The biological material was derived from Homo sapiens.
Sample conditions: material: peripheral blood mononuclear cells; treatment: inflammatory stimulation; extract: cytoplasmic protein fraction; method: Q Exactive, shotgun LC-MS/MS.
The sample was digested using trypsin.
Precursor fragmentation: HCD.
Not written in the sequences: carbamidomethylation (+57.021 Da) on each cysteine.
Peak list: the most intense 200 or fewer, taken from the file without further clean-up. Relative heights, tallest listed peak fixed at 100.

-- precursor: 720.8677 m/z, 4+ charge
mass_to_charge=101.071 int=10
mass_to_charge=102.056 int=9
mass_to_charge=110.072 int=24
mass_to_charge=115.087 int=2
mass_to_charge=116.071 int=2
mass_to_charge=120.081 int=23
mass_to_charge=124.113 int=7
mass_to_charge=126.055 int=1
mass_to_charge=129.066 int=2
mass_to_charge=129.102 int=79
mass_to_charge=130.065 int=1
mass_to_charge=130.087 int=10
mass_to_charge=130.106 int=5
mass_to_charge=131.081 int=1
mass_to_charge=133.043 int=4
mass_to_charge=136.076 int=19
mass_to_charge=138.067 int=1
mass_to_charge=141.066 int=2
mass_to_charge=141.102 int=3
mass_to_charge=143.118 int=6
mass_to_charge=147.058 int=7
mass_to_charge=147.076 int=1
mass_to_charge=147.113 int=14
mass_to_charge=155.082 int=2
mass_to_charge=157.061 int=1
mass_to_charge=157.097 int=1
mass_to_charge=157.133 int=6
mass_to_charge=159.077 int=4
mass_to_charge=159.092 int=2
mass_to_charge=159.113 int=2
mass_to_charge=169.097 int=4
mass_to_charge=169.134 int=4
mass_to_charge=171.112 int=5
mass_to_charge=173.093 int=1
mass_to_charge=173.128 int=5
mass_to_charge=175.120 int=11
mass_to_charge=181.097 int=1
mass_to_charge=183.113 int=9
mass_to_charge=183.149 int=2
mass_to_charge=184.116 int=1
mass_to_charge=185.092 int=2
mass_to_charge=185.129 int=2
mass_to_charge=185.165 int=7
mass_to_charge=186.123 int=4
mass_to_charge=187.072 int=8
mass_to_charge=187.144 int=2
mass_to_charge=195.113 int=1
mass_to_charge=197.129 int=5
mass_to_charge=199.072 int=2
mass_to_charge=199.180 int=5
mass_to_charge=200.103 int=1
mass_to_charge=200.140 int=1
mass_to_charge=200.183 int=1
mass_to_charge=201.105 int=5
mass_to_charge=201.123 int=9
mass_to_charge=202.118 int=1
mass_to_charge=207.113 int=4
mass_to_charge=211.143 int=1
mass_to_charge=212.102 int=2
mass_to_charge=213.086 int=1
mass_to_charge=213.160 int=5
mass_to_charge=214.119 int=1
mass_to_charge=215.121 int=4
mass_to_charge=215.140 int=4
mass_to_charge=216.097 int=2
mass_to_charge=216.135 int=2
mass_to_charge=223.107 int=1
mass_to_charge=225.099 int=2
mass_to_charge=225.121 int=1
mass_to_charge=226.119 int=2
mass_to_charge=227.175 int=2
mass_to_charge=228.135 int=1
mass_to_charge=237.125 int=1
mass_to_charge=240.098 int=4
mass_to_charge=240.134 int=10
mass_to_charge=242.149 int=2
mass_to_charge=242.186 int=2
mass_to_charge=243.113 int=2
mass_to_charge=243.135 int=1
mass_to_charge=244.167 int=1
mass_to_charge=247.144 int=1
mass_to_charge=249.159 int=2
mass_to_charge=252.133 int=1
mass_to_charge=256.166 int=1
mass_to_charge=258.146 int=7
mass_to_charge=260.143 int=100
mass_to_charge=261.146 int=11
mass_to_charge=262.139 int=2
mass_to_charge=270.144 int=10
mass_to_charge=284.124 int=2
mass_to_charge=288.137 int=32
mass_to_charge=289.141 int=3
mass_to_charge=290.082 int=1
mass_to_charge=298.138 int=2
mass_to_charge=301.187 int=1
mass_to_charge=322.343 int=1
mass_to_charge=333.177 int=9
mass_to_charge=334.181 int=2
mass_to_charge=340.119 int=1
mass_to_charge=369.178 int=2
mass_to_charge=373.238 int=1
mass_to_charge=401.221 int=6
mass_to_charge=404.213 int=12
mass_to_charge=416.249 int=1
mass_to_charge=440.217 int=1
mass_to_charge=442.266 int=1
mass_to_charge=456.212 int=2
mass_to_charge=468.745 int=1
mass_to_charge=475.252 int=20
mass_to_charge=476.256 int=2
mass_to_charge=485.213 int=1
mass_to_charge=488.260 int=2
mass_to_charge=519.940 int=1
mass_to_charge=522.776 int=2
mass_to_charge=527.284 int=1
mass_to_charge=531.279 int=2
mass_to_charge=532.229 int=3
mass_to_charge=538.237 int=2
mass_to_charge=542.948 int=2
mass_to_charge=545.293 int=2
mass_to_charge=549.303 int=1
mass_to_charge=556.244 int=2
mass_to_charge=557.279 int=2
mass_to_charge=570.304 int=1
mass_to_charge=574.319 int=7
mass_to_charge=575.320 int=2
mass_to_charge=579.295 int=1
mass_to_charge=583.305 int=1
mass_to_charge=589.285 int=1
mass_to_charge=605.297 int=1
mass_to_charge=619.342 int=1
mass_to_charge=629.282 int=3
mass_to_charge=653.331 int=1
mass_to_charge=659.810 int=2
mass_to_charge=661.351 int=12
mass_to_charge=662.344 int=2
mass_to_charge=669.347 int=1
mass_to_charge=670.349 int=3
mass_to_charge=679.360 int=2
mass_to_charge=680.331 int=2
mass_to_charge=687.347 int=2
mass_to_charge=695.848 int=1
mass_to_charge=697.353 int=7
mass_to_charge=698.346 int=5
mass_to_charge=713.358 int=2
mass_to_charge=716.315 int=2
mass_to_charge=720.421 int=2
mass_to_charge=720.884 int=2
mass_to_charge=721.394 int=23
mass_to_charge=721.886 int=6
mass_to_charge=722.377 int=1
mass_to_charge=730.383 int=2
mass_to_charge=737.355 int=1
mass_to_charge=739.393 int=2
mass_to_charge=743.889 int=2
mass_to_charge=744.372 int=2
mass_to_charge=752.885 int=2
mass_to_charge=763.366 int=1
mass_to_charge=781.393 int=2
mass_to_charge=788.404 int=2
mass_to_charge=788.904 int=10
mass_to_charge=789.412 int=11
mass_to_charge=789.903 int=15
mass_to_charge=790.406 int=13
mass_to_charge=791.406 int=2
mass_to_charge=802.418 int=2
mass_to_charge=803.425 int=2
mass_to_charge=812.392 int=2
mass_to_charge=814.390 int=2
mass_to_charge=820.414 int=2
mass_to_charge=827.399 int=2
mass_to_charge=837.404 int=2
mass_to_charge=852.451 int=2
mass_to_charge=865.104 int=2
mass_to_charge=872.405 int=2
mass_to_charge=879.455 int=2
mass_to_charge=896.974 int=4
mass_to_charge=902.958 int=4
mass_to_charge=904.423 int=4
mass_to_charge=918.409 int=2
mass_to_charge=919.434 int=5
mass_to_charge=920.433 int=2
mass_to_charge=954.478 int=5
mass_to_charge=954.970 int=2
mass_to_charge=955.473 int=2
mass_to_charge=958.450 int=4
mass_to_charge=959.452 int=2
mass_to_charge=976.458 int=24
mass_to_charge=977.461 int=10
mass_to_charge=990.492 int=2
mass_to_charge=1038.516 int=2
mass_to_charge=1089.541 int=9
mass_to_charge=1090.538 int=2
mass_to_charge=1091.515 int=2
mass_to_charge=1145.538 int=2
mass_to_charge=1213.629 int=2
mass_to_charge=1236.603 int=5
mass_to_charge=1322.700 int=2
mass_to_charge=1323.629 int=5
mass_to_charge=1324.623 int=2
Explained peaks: 101.071: internal-AG-CO | 102.056: imm. E | 110.072: imm. H | 120.081: imm. F | 129.066: internal-AG | 129.102: y1-H2O | 130.087: y1-NH3 | 130.106: y1-H2O iso1 | 136.076: imm. Y | 143.118: internal-IG-CO | 147.058: a1 | 147.113: y1 | 157.097: internal-PS-CO | 159.077: internal-GE-CO | 171.112: internal-IG | 173.128: internal-IS-CO | 183.113: internal-IS-H2O | 184.116: internal-IS-H2O iso1 | 185.092: internal-PS | 187.072: internal-GE | 199.180: internal-LI-CO | 200.103: internal-AAG | 200.183: internal-LI-CO iso1 | 201.123: internal-IS | 225.099: internal-SH | 227.175: internal-LI | 242.149: internal-VAA | 242.186: internal-IK | 258.146: y2-H2O | 260.143: a2 | 261.146: a2 iso1 | 288.137: b2 | 289.141: b2 iso1 | 333.177: y3 | 334.181: y3 iso1 | 401.221: b3 | 404.213: y4 | 416.249: internal-SSIK | 475.252: y5 | 476.256: y5 iso1 | 485.213: internal-YPSH | 488.260: b4 | 519.940: b13+++ | 549.303: internal-KEKY | 557.279: b5-H2O | 574.319: y6 | 575.320: y6 iso1 | 661.351: y7 | 670.349: b6-H2O | 814.390: y16-NH3++ | 865.104: y24+++ | 904.423: y17++ | 919.434: y9 | 920.433: y9 iso1 | 958.450: y10-H2O | 959.452: y10-H2O iso1 | 976.458: y10 | 977.461: y10 iso1 | 1089.541: y11 | 1090.538: y11 iso1 | 1236.603: y12 | 1323.629: y13 | 1324.623: y13 iso1
Call: [Carbamyl]-MLISSIKEKYPSHSFIGEESVAAGEK [0.99]
Modified residues: carbamylation on the N-terminus; Formula: C127H202N32O42S; Calculated mass: 2879.4375 Da; Precursor error: +1.5 ppm; Protein match: Inositol monophosphatase 1 (IMPA1, P29218)